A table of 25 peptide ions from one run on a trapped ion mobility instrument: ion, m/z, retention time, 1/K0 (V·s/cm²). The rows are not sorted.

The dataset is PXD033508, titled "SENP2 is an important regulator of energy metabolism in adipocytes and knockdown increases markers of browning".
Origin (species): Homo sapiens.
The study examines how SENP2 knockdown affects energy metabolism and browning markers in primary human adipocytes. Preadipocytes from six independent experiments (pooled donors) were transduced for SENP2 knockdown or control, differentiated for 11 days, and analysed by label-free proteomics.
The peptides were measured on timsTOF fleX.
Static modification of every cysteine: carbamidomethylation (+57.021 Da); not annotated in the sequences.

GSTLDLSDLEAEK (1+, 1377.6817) RT 37.7 min; 1/K0 = 1.544
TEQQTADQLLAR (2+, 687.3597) RT 21.6 min; 1/K0 = 0.944
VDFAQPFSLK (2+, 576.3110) RT 47.3 min; 1/K0 = 0.879
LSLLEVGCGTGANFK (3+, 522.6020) RT 47.2 min; 1/K0 = 0.807
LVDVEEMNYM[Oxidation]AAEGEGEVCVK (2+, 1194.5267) RT 41.0 min; 1/K0 = 1.223
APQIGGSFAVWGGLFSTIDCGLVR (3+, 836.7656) RT 80.4 min; 1/K0 = 1.044
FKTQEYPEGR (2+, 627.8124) RT 6.1 min; 1/K0 = 0.883
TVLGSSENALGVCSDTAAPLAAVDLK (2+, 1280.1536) RT 54.7 min; 1/K0 = 1.305
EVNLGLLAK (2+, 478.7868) RT 36.7 min; 1/K0 = 0.806
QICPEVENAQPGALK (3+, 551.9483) RT 20.9 min; 1/K0 = 0.836
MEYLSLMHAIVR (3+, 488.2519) RT 57.0 min; 1/K0 = 0.780
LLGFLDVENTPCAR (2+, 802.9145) RT 55.6 min; 1/K0 = 1.010
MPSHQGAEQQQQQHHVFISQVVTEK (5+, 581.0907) RT 14.6 min; 1/K0 = 0.875
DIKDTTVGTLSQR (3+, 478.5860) RT 17.0 min; 1/K0 = 0.802
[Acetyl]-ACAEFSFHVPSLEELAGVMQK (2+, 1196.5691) RT 79.9 min; 1/K0 = 1.303
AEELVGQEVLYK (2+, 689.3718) RT 32.2 min; 1/K0 = 0.954
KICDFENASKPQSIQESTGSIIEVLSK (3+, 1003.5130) RT 54.2 min; 1/K0 = 1.049
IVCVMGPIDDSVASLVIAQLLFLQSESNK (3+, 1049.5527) RT 81.5 min; 1/K0 = 1.205
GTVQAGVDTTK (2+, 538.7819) RT 4.9 min; 1/K0 = 0.824
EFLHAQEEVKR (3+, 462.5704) RT 7.2 min; 1/K0 = 0.763
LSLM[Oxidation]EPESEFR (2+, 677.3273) RT 32.6 min; 1/K0 = 0.936
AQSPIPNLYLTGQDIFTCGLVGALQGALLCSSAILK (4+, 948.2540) RT 81.7 min; 1/K0 = 1.087
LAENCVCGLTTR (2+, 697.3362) RT 18.0 min; 1/K0 = 0.936
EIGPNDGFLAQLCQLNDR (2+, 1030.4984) RT 64.4 min; 1/K0 = 1.142
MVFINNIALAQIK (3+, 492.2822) RT 59.7 min; 1/K0 = 0.770